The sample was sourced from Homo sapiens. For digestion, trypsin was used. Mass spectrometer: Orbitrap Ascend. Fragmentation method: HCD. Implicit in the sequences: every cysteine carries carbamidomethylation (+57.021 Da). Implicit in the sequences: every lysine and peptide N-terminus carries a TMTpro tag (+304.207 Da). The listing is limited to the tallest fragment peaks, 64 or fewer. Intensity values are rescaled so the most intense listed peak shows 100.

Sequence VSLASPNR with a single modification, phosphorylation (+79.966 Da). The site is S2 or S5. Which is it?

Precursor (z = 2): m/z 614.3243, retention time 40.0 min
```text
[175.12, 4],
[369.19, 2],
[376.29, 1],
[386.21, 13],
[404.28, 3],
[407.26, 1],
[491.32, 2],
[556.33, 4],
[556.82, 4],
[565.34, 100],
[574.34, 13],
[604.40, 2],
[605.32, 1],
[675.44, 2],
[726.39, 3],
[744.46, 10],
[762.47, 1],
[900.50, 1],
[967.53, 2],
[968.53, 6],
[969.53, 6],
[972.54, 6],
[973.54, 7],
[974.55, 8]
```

Fits S5, not S2: b(2) at 491.32, b(3) at 604.40 and b(4) at 675.44. The modification is placed on S5, which gives VSLAS[Phospho]PNR.

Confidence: very strong, 99%
Annotation:
prec-98^2	565.34
y(3)	386.21
b(5)-98	744.46
y(1)	175.12
b(1)	404.28
y(7)-98	726.39
b(3)	604.40
b(2)	491.32
b(4)	675.44
y(3)-17	369.19
a(1)	376.29
prec-18^2	605.32